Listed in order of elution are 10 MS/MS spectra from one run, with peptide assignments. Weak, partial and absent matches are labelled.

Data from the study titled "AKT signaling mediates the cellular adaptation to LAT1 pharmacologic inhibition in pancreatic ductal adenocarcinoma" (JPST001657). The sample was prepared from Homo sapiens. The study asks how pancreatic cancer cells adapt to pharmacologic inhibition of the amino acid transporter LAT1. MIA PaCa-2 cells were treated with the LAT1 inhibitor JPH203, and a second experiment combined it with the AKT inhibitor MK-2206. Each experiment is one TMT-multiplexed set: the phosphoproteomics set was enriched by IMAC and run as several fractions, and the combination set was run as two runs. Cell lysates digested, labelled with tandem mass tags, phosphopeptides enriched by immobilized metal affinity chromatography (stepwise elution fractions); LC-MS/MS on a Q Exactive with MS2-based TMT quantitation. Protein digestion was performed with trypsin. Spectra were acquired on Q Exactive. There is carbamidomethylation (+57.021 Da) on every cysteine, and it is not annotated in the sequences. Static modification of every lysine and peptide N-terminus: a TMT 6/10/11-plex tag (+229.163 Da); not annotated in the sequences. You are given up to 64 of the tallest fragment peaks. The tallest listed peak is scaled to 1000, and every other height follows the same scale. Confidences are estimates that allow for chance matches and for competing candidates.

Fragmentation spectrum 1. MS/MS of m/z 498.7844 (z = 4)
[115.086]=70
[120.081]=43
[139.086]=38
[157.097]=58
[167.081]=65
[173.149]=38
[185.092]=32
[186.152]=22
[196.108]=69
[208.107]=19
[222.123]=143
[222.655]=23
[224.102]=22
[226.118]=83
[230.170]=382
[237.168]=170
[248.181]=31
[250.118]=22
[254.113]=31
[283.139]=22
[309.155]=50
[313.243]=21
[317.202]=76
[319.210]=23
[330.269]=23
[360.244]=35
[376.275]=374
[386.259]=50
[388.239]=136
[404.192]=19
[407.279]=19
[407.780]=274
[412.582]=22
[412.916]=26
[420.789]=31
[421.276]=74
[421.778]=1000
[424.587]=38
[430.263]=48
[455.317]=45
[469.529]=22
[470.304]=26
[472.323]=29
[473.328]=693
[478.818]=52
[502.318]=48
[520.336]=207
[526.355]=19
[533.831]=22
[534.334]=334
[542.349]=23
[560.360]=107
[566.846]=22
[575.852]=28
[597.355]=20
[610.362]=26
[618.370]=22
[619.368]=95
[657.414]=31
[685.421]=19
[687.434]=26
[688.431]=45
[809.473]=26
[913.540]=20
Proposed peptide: SAPKPQT(ph)SPSPK
Estimated confidence: 0.55
Not ruled out: SAPKPQTS(ph)PSPK (confidence 0.40)
Same sequence; the site is what is uncertain.
From protein: Adenylyl cyclase-associated protein 1 (CAP1, Q01518); Precursor neutral mass: 1991.108 Da
Identified fragments (best match): [(157.10, "internal SP-CO"), (167.08, "internal SP-H2O"), (185.09, "internal SP"), (226.12, "internal PQ"), (230.17, "tag ion"), (237.17, "y2 2+"), (317.20, "b1"), (360.24, "a2"), (376.28, "y1"), (388.24, "b2"), (421.78, "b4 2+"), (455.32, "y2-H2O"), (470.30, "b5 2+"), (473.33, "y2"), (526.36, "internal APK"), (534.33, "b6 2+"), (542.35, "y3-H2O"), (560.36, "y3"), (575.85, "b7-H3PO4 2+"), (619.37, "b8-H3PO4 2+"), (657.41, "y4")]

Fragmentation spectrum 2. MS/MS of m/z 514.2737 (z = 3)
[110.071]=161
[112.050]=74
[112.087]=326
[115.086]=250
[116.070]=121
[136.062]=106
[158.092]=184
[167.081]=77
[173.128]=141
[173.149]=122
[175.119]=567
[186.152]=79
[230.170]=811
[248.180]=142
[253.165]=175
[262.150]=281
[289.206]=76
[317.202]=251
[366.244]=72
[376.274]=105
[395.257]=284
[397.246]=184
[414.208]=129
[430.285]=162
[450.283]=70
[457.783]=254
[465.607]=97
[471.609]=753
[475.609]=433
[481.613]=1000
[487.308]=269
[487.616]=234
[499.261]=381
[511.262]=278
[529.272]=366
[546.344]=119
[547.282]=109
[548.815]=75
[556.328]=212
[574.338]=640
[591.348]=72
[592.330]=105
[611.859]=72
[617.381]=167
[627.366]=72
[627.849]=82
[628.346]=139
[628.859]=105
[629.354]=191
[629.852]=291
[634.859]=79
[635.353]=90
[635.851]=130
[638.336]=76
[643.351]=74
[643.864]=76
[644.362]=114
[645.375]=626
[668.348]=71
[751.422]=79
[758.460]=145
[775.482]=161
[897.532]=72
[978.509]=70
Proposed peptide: SLGSALRPST(ph)SR
Estimated confidence: 0.55
Not ruled out: SLGSALRPS(ph)TSR (confidence 0.40)
Same sequence; the site is what is uncertain.
From protein: Vimentin (VIM, P08670); Precursor neutral mass: 1539.799 Da
Identified fragments (best match): [(112.09, "R-NH3 immonium"), (158.09, "y1-NH3"), (175.12, "y1"), (230.17, "tag ion"), (262.15, "y2"), (289.21, "a1"), (317.20, "b1"), (430.29, "b2"), (457.78, "b7 2+"), (481.61, "precursor-H3PO4 3+"), (487.31, "b3"), (529.27, "y5-H3PO4"), (546.34, "a4"), (556.33, "b4-H2O"), (574.34, "b4"), (591.35, "b10-H3PO4 2+"), (617.38, "a5"), (627.37, "b5-H2O"), (634.86, "b11-H3PO4 2+"), (645.38, "b5"), (758.46, "b6"), (897.53, "b7-NH3")]

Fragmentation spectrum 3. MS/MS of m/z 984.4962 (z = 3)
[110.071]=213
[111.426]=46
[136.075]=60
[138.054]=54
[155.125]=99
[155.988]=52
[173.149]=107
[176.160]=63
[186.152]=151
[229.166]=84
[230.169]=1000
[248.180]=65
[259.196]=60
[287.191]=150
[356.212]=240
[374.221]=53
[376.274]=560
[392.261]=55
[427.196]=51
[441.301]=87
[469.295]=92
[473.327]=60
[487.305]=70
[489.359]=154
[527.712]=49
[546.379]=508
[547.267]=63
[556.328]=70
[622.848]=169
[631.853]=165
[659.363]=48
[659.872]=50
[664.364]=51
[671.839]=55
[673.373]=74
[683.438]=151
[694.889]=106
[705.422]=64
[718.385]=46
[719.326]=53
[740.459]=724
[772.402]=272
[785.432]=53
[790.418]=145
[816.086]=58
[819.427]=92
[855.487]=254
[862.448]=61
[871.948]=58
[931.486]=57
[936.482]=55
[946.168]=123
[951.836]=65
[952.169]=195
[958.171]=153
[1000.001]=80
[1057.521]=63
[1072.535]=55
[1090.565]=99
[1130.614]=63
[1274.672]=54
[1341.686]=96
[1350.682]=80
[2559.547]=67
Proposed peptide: GSLSTDKDT(ph)AYGSFQN(deam)GHGIK
Estimated confidence: 0.90
Mods: phosphorylation on T9 and deamidation on N16; Calculated mass: 2950.4682 Da; Share of listed intensity explained: 70%; Bond coverage: 13 of 20; From protein: Dedicator of cytokinesis protein 11 (DOCK11, Q5JSL3); Precursor neutral mass: 2950.467 Da
Identified fragments: [(110.07, "H immonium"), (136.08, "Y immonium"), (230.17, "tag ion"), (259.20, "a1"), (287.19, "b1"), (356.21, "b2-H2O"), (374.22, "b2"), (376.27, "y1"), (469.30, "b3-H2O"), (487.31, "b3"), (489.36, "y2"), (546.38, "y3"), (556.33, "b4-H2O"), (622.85, "b8-H2O 2+"), (631.85, "b8 2+"), (673.37, "b9-H3PO4 2+"), (683.44, "y4"), (740.46, "y5"), (772.40, "b6-H2O"), (790.42, "b6"), (855.49, "y6"), (862.45, "b13-H3PO4 2+"), (951.84, "precursor-H3PO4 3+"), (952.17, "precursor-H3PO4 3+ M+1"), (1000.00, "b15-H3PO4 2+"), (1057.52, "b16-H3PO4 2+"), (1072.54, "y15-H2O 2+"), (1130.61, "y8"), (1274.67, "y10")]

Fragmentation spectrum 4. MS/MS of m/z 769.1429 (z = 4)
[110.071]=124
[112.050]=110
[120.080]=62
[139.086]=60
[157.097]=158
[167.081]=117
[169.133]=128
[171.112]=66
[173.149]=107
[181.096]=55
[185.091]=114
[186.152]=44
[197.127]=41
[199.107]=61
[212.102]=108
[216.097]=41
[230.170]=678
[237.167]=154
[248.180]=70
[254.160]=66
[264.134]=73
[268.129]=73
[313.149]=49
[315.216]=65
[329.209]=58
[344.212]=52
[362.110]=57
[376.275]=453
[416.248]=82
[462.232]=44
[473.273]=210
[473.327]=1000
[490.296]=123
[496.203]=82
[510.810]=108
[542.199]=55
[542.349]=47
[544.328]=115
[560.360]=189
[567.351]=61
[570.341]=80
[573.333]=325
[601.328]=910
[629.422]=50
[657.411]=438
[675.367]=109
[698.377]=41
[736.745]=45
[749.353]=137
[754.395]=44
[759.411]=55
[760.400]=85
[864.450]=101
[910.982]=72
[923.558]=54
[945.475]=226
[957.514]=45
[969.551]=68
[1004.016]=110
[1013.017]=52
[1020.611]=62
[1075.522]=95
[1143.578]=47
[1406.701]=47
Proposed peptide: WGQPPS(ph)PTPVPRPPDADPNTPSPK
Estimated confidence: 0.75
Not ruled out: WGQPPSPT(ph)PVPRPPDADPNTPSPK (confidence 0.25)
Same sequence; the site is what is uncertain.
From protein: Chromodomain-helicase-DNA-binding protein 4 (CHD4, Q14839); Precursor neutral mass: 3072.542 Da
Identified fragments (best match): [(157.10, "internal PS-CO"), (167.08, "internal PS-H2O"), (169.13, "internal PV-CO"), (171.11, "internal PT-CO"), (181.10, "internal PT-H2O"), (185.09, "internal PS"), (197.13, "internal PV"), (199.11, "internal PT"), (212.10, "internal PN"), (216.10, "internal NT"), (230.17, "tag ion"), (237.17, "y2 2+"), (254.16, "internal PR"), (313.15, "internal PNT"), (329.21, "y4 2+"), (362.11, "internal PPS(ph)"), (376.28, "y1"), (416.25, "b1"), (473.27, "b2"), (473.33, "y2"), (496.20, "internal PPDAD"), (542.35, "y3-H2O"), (560.36, "y3"), (573.33, "a3"), (601.33, "b3"), (657.41, "y4"), (698.38, "b4"), (864.45, "b6-H3PO4"), (910.98, "b15-H3PO4 2+"), (957.51, "y16 2+"), (969.55, "y7"), (1004.02, "b17-H3PO4 2+")]

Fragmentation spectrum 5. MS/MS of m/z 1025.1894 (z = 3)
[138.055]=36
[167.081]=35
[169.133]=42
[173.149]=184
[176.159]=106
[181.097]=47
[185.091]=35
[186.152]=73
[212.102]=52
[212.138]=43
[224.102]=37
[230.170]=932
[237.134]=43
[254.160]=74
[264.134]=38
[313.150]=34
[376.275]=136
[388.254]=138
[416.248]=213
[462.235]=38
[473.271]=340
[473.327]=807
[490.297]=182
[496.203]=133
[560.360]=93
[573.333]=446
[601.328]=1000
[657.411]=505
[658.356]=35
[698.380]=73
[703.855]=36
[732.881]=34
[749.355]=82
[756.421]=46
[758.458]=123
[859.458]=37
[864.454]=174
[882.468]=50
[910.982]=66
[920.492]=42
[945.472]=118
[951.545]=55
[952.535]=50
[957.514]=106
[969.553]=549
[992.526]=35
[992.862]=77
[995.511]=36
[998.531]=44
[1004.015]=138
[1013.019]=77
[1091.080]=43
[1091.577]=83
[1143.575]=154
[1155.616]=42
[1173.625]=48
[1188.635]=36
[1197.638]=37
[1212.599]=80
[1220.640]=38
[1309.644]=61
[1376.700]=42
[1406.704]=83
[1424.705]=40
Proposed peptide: WGQPPSPT(ph)PVPRPPDADPNTPSPK
Estimated confidence: 0.85
Not ruled out: WGQPPS(ph)PTPVPRPPDADPNTPSPK (confidence 0.10)
Same sequence; the site is what is uncertain.
Mods: phosphorylation on T8; Calculated mass: 3072.5476 Da; Share of listed intensity explained: 78%; Bond coverage: 15 of 23; From protein: Chromodomain-helicase-DNA-binding protein 4 (CHD4, Q14839); Precursor neutral mass: 3072.546 Da
Identified fragments (best match): [(167.08, "internal PS-H2O"), (185.09, "internal PS"), (212.10, "internal PN"), (230.17, "tag ion"), (254.16, "internal PR"), (313.15, "internal PNT"), (376.28, "y1"), (388.25, "a1"), (416.25, "b1"), (473.27, "b2"), (473.33, "y2"), (496.20, "internal PPDAD"), (560.36, "y3"), (573.33, "a3"), (601.33, "b3"), (657.41, "y4"), (698.38, "b4"), (732.88, "y12 2+"), (756.42, "b12-H3PO4 2+"), (758.46, "y5"), (859.46, "y14 2+"), (864.45, "b6-H2O"), (882.47, "b6"), (910.98, "b15-H3PO4 2+"), (951.55, "y7-H2O"), (952.54, "y7-NH3"), (957.51, "y16 2+"), (969.55, "y7"), (992.53, "precursor-H3PO4 3+"), (992.86, "precursor-H3PO4 3+ M+1"), (1004.02, "b17-H3PO4 2+"), (1091.08, "y19-H3PO4 2+"), (1091.58, "y19-H3PO4 2+ M+1"), (1155.62, "y9")]

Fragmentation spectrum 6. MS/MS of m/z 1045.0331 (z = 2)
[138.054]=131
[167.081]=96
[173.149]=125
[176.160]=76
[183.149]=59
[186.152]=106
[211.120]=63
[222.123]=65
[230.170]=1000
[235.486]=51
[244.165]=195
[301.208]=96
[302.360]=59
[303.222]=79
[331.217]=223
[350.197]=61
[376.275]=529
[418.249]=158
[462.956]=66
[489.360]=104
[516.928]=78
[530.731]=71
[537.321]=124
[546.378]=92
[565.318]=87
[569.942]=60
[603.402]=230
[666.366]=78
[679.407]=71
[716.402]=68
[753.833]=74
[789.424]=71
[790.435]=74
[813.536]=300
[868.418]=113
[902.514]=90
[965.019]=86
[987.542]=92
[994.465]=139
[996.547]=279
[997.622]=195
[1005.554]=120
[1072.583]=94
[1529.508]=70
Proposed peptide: TSFTSDGS(ph)PSPLGGIK
Estimated confidence: 0.95
Mods: phosphorylation on S8; Calculated mass: 2088.0546 Da; Share of listed intensity explained: 57%; Bond coverage: 11 of 15; From protein: 5'-3' exoribonuclease 2 (XRN2, Q9H0D6); Precursor neutral mass: 2088.052 Da
Identified fragments: [(230.17, "tag ion"), (303.22, "a1"), (331.22, "b1"), (376.28, "y1"), (418.25, "b2"), (489.36, "y2"), (537.32, "a3"), (546.38, "y3"), (565.32, "b3"), (603.40, "y4"), (666.37, "b4"), (813.54, "y6"), (868.42, "b6"), (994.47, "b8-H3PO4"), (997.62, "y8")]

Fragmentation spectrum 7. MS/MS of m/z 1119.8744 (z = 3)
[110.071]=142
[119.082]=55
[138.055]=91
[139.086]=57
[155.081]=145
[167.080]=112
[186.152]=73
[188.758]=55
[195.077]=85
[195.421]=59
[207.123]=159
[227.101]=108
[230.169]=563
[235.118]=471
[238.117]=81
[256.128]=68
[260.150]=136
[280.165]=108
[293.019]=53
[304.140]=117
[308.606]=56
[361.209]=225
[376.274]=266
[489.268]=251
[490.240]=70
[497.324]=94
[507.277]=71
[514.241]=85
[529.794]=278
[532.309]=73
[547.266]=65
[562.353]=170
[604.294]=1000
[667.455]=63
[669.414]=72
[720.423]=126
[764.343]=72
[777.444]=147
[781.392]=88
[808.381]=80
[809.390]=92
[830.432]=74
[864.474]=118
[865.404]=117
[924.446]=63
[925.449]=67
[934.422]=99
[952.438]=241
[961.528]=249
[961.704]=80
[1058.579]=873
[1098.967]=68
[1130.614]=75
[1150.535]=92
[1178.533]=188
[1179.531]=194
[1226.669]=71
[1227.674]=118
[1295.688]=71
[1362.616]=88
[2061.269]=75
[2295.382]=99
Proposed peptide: MQN(deam)GFGS(ph)PEPSLPGTPHSPAPPSGGTWK
Estimated confidence: 0.90
Mods: deamidation on N3 and phosphorylation on S7; Calculated mass: 3356.5943 Da; Share of listed intensity explained: 64%; Bond coverage: 13 of 27; From protein: Zinc finger protein 687 (ZNF687, Q8N1G0); Precursor neutral mass: 3356.601 Da
Identified fragments: [(110.07, "H immonium"), (155.08, "internal PG"), (207.12, "internal PH-CO"), (227.10, "internal PE"), (230.17, "tag ion"), (235.12, "internal PH"), (238.12, "internal PGT-H2O"), (256.13, "internal PGT"), (361.21, "b1"), (376.27, "y1"), (489.27, "b2"), (490.24, "internal PGTPH"), (529.79, "y8 2+"), (562.35, "y2"), (604.29, "b3"), (720.42, "y4"), (777.44, "y5"), (808.38, "b5"), (864.47, "y6"), (865.40, "b6"), (934.42, "b7-H3PO4"), (961.53, "y7"), (1058.58, "y8"), (1226.67, "y10"), (1295.69, "y11-H2O")]

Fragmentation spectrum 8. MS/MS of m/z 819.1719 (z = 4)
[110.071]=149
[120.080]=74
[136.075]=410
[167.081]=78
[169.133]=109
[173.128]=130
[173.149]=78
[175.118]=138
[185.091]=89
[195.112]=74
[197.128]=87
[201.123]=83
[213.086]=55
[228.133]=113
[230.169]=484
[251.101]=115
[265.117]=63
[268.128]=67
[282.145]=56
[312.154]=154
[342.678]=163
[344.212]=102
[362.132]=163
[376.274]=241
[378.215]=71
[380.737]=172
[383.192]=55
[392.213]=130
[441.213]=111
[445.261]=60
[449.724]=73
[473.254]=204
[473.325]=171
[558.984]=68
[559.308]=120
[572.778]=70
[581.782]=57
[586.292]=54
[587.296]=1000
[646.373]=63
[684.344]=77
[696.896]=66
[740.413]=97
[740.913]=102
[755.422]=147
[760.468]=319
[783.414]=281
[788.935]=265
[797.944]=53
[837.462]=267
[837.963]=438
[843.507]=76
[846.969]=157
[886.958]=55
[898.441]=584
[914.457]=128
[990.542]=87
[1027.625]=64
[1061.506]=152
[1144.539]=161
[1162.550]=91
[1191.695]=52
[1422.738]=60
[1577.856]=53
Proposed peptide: NENPVDYTVQIPPSTTYAIT(ph)PMKR
Estimated confidence: 0.99
Mods: phosphorylation on T20; Calculated mass: 3272.6558 Da; Share of listed intensity explained: 72%; Bond coverage: 10 of 23; From protein: Interleukin enhancer-binding factor 3 (ILF3, Q12906); Precursor neutral mass: 3272.658 Da
Identified fragments: [(136.08, "Y immonium"), (167.08, "internal PS-H2O"), (169.13, "internal PV-CO"), (173.13, "internal TV-CO"), (175.12, "y1"), (185.09, "internal PS"), (195.11, "internal PP"), (197.13, "internal PV"), (201.12, "internal TV"), (228.13, "internal VQ"), (230.17, "tag ion"), (265.12, "internal YT"), (282.15, "internal PPS"), (312.15, "internal PVD"), (344.21, "b1"), (380.74, "y4 2+"), (383.19, "internal PPST"), (445.26, "a2"), (473.25, "b2"), (587.30, "b3"), (646.37, "y9-H3PO4 2+"), (684.34, "b4"), (696.90, "y10-H3PO4 2+"), (740.41, "y11-H3PO4 2+"), (740.91, "y11-H3PO4 2+ M+1"), (755.42, "a5"), (760.47, "y4"), (783.41, "b5"), (788.94, "y12-H3PO4 2+"), (837.46, "y13-H3PO4 2+"), (837.96, "y13-H3PO4 2+ M+1"), (843.51, "y5-H3PO4"), (898.44, "b6"), (1027.63, "y7-H3PO4"), (1061.51, "b7"), (1144.54, "b8-H2O"), (1162.55, "b8")]

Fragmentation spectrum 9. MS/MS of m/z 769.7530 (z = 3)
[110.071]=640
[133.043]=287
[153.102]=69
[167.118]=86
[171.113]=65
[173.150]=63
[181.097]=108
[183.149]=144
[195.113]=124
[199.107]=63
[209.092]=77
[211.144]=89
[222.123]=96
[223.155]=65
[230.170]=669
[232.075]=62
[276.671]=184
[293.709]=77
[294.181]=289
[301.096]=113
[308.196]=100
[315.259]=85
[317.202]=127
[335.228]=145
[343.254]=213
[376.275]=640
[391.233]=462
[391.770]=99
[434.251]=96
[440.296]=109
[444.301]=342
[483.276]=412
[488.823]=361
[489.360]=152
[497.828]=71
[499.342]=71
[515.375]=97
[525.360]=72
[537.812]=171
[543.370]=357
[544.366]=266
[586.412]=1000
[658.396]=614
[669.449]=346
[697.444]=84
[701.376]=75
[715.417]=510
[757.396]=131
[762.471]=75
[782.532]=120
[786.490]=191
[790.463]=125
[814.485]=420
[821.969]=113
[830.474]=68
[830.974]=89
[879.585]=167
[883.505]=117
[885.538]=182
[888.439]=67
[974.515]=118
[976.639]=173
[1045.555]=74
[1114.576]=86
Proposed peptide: LTVN(deam)GVCAS(ph)TPPLTPIK
Estimated confidence: 0.70
Precursor neutral mass: 2306.237 Da
Identified fragments: [(133.04, "C(cam) immonium"), (167.12, "internal PP-CO"), (171.11, "internal TP-CO"), (181.10, "internal TP-H2O"), (183.15, "internal PL-CO"), (195.11, "internal PP"), (199.11, "internal TP"), (211.14, "internal PL"), (230.17, "tag ion"), (232.08, "internal CA"), (293.71, "y3 2+"), (308.20, "internal PPL"), (315.26, "a1"), (335.23, "y4-H2O 2+"), (343.25, "b1"), (376.28, "y1"), (391.77, "y5-H2O 2+"), (440.30, "y6-H2O 2+"), (444.30, "b2"), (488.82, "y7-H2O 2+"), (489.36, "y2"), (497.83, "y7 2+"), (515.38, "a3"), (525.36, "b3-H2O"), (543.37, "b3"), (586.41, "y3"), (658.40, "b4"), (669.45, "y4-H2O"), (715.42, "b5"), (782.53, "y5-H2O"), (786.49, "a6"), (814.49, "b6"), (879.59, "y6-H2O"), (974.52, "b7"), (976.64, "y7-H2O"), (1045.56, "b8"), (1114.58, "b9-H3PO4")]

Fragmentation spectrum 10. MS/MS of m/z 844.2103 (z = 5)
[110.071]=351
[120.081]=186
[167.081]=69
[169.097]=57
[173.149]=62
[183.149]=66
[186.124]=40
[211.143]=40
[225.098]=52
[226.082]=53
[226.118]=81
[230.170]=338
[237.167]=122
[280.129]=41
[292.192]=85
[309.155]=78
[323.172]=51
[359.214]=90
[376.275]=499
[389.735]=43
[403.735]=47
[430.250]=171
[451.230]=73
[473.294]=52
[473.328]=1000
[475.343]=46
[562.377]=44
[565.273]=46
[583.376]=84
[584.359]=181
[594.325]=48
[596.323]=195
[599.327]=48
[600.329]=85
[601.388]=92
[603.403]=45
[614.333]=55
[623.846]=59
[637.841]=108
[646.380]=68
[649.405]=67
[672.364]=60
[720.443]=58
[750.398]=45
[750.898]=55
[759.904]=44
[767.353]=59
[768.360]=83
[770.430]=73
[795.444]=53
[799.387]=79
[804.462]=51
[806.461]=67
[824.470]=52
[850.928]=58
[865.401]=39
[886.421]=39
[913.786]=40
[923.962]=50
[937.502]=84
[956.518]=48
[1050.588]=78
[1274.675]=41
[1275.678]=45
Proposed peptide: EAPS(ph)PLMIHSPQMSQFQSLTHQS(ph)PPQQNVQPK isolated at M+1
Estimated confidence: 0.50
Not ruled out: EAPS(ph)PLMIHSPQMSQFQS(ph)LTHQSPPQQNVQPK isolated at M+1 (confidence 0.10); EAPS(ph)PLMIHSPQMS(ph)QFQSLTHQSPPQQNVQPK isolated at M+1 (confidence 0.10); EAPS(ph)PLMIHSPQMSQFQSLT(ph)HQSPPQQNVQPK isolated at M+1 (confidence 0.10)
Same sequence; the site is what is uncertain.
Precursor neutral mass: 4216.015 Da (M+1 peak)
Identified fragments (best match): [(110.07, "H immonium"), (120.08, "F immonium"), (169.10, "internal AP"), (183.15, "internal PL-CO"), (211.14, "internal PL"), (225.10, "internal HS"), (226.12, "internal PQ"), (230.17, "tag ion"), (237.17, "y2 2+"), (323.17, "internal PPQ"), (359.21, "b1"), (376.28, "y1"), (430.25, "b2"), (451.23, "internal PPQQ"), (473.33, "y2"), (565.27, "internal PPQQN"), (583.38, "y3-H2O"), (584.36, "y3-NH3"), (594.33, "b9-H3PO4 2+"), (596.32, "b4-H3PO4"), (601.39, "y3"), (637.84, "b10-H3PO4 2+"), (750.40, "b12-H3PO4 2+"), (750.90, "b12-H3PO4 2+ M+1"), (799.39, "b12 2+"), (806.46, "b6-H3PO4"), (886.42, "b21 3+"), (937.50, "b7-H3PO4"), (1050.59, "b8-H3PO4"), (1274.68, "b10-H3PO4"), (1275.68, "b10-H3PO4 M+1")]